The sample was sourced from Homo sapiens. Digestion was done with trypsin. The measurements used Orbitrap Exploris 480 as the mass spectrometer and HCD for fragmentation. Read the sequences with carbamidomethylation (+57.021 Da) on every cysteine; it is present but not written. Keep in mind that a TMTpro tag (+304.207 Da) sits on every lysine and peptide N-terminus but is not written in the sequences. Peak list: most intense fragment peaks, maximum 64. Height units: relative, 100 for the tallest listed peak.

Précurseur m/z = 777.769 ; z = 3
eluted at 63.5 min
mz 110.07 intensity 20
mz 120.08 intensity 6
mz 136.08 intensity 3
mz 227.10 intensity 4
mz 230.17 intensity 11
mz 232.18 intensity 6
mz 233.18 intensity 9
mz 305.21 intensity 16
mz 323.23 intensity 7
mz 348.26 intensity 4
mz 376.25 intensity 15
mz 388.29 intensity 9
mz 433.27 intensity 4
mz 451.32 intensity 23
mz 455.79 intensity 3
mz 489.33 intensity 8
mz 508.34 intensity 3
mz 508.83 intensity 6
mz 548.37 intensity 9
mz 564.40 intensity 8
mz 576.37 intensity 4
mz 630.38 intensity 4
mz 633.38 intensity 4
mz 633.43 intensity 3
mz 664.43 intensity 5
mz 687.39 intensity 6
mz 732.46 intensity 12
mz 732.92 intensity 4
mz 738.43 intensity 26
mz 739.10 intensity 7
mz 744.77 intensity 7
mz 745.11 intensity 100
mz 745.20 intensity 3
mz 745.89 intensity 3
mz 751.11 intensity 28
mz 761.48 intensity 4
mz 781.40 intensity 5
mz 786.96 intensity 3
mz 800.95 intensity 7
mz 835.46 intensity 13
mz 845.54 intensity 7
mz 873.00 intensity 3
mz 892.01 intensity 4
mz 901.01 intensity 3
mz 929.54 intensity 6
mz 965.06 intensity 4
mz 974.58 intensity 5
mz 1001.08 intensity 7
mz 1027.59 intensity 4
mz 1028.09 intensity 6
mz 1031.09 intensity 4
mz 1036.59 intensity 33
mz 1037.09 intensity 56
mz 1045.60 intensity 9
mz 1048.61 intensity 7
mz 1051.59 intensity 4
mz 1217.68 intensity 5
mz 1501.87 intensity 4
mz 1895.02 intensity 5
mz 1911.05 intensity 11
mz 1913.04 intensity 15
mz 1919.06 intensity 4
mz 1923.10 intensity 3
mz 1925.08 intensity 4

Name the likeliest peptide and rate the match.
ALSGVLEQDRVQS[+79.9663]LK
Reliability: very high, 99%

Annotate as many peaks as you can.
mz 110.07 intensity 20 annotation ?
mz 120.08 intensity 6 annotation ?
mz 136.08 intensity 3 annotation ?
mz 227.10 intensity 4 annotation ?
mz 230.17 intensity 11 annotation ?
mz 232.18 intensity 6 annotation ?
mz 233.18 intensity 9 annotation ?
mz 305.21 intensity 16 annotation whole tag
mz 323.23 intensity 7 annotation ?
mz 348.26 intensity 4 annotation a1
mz 376.25 intensity 15 annotation b1
mz 388.29 intensity 9 annotation ?
mz 433.27 intensity 4 annotation ?
mz 451.32 intensity 23 annotation y1
mz 455.79 intensity 3 annotation ?
mz 489.33 intensity 8 annotation b2
mz 508.34 intensity 3 annotation ?
mz 508.83 intensity 6 annotation y6-H3PO4^2+
mz 548.37 intensity 9 annotation a3
mz 564.40 intensity 8 annotation y2
mz 576.37 intensity 4 annotation b3
mz 630.38 intensity 4 annotation y8-H3PO4^2+
mz 633.38 intensity 4 annotation b4
mz 633.43 intensity 3 annotation y3-H3PO4
mz 664.43 intensity 5 annotation ?
mz 687.39 intensity 6 annotation b10^2+
mz 732.46 intensity 12 annotation b5
mz 732.92 intensity 4 annotation ?
mz 738.43 intensity 26 annotation ?
mz 739.10 intensity 7 annotation ?
mz 744.77 intensity 7 annotation ?
mz 745.11 intensity 100 annotation parent-H3PO4^3+
mz 745.20 intensity 3 annotation ?
mz 745.89 intensity 3 annotation ?
mz 751.11 intensity 28 annotation ?
mz 761.48 intensity 4 annotation y4-H3PO4
mz 781.40 intensity 5 annotation ?
mz 786.96 intensity 3 annotation ?
mz 800.95 intensity 7 annotation b12^2+
mz 835.46 intensity 13 annotation b13-H3PO4^2+
mz 845.54 intensity 7 annotation b6
mz 873.00 intensity 3 annotation y13-H3PO4^2+
mz 892.01 intensity 4 annotation b14-H3PO4^2+
mz 901.01 intensity 3 annotation ?
mz 929.54 intensity 6 annotation y14-H3PO4^2+
mz 965.06 intensity 4 annotation ?
mz 974.58 intensity 5 annotation b7
mz 1001.08 intensity 7 annotation ?
mz 1027.59 intensity 4 annotation ?
mz 1028.09 intensity 6 annotation ?
mz 1031.09 intensity 4 annotation ?
mz 1036.59 intensity 33 annotation ?
mz 1037.09 intensity 56 annotation ?
mz 1045.60 intensity 9 annotation ?
mz 1048.61 intensity 7 annotation ?
mz 1051.59 intensity 4 annotation ?
mz 1217.68 intensity 5 annotation b9
mz 1501.87 intensity 4 annotation y10-H3PO4
mz 1895.02 intensity 5 annotation ?
mz 1911.05 intensity 11 annotation ?
mz 1913.04 intensity 15 annotation ?
mz 1919.06 intensity 4 annotation ?
mz 1923.10 intensity 3 annotation ?
mz 1925.08 intensity 4 annotation ?

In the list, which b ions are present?
b1, b2, b3, b4, b5, b6, b7, b9, b10 and b12.